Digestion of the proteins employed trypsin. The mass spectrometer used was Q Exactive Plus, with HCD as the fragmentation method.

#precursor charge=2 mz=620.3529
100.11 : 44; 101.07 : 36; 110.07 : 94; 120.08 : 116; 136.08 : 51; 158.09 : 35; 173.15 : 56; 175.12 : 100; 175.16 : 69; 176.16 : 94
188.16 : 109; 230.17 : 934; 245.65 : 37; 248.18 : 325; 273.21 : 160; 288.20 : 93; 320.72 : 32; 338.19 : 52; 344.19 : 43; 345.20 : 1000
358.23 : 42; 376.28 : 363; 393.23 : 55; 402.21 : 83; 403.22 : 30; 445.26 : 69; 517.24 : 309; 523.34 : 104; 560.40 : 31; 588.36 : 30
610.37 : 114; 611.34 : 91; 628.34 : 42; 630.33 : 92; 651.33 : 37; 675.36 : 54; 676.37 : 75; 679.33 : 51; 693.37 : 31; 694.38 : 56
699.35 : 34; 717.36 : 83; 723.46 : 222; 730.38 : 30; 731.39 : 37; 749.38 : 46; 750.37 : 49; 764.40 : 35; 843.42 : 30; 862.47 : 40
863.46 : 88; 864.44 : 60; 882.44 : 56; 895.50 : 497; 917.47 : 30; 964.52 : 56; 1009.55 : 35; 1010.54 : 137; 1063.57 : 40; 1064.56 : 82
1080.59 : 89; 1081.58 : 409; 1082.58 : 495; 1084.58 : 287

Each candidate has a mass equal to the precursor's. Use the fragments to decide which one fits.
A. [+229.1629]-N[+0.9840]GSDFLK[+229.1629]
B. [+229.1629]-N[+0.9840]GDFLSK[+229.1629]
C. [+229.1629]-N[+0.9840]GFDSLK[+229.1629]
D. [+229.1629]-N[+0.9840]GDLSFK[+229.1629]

D: [+229.1629]-N[+0.9840]GDLSFK[+229.1629]. Per candidate, the matched b and y ions number 5 for A, 7 for B, 5 for C and 11 for D.

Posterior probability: 99%
Fragment matches:
120.08: immonium F
230.17: tag ion
345.20: b1
376.28: y1
402.21: b2
517.24: b3
523.34: y2
610.37: y3
611.34: precursor-H2O^2+
630.33: b4
699.35: b5-H2O
717.36: b5
723.46: y4
864.44: b6
895.50: y6